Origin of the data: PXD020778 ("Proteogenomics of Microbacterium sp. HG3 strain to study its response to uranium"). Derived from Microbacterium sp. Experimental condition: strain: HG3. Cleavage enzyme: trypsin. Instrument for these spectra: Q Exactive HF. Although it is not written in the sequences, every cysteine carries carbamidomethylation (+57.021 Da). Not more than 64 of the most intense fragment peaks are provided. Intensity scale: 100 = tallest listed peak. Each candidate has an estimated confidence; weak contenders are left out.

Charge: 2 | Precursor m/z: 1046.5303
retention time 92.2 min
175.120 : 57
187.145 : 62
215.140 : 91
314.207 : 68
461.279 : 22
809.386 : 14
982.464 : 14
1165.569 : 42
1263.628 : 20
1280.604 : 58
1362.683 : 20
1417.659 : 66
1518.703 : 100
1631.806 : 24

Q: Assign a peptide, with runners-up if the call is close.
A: TIVFITHDLNEAMFLGDR (99%)

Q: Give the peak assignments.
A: y13 1518.70, b2 215.14, b3 314.21, y12 1417.66, a2 187.15, y11 1280.60, y1 175.12, y10 1165.57, y14 1631.81, b4 461.28, y7 809.39

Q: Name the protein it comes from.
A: Glycine/betaine ABC transporter ATP-binding protein (MTE01_18140, A0A4Y3QLQ9, Microbacterium testaceum), residues 230 to 247; it is shared, with other genes numbering 5.

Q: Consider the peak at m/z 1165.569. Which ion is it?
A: The ion observed at m/z 1165.569 is y10. It represents the last 10 residues (LNEAMFLGDR), charge 1+.